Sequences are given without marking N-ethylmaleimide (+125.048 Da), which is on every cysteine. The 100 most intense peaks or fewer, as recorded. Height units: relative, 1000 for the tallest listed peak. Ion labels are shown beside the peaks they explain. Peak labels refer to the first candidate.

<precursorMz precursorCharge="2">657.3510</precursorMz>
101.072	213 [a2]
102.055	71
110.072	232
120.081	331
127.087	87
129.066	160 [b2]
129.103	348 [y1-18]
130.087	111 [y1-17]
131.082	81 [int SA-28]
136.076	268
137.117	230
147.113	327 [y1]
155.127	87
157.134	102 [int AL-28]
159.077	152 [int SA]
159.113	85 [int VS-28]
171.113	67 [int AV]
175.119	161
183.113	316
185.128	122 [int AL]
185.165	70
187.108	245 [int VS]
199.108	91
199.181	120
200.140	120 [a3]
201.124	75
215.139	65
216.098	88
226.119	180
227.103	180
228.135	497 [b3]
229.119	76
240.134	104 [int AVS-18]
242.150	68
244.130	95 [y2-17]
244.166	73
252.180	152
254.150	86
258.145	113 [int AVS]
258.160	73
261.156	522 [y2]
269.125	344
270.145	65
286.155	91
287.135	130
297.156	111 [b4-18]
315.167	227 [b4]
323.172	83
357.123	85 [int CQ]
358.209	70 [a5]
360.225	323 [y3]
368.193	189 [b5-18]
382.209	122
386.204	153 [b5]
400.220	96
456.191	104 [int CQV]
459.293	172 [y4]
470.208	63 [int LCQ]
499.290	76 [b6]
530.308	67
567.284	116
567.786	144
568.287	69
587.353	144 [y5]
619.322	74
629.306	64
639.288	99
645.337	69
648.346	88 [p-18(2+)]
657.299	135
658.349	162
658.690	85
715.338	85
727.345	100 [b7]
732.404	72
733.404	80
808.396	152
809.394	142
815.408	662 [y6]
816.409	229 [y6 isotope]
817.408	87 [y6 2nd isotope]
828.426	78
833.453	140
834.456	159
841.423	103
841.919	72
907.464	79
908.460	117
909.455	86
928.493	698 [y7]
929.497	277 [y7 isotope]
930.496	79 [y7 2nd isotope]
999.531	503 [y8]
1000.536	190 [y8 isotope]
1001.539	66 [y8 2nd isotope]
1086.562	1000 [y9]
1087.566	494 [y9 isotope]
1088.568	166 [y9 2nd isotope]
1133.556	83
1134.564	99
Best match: GAVSALCQVVNK - 99%
Formula: C56H96N16O18S | Calculated monoisotopic mass: 1312.6809 Da | Precursor error: +5.0 ppm | Share of listed intensity explained: 59% | Cleavages seen: 10 of 11 | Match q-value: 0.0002 | Taxon: Drosophila melanogaster | Measured neutral mass: 1312.687 Da

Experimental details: The biological source of the sample is Drosophila melanogaster. Conditions of this sample: strain: S2R+; material: cells; silac mix: Hakai knockdown (heavy) vs lacZ control knockdown (light), forward. Digestion: trypsin. Acquired on Q Exactive Plus with HCD.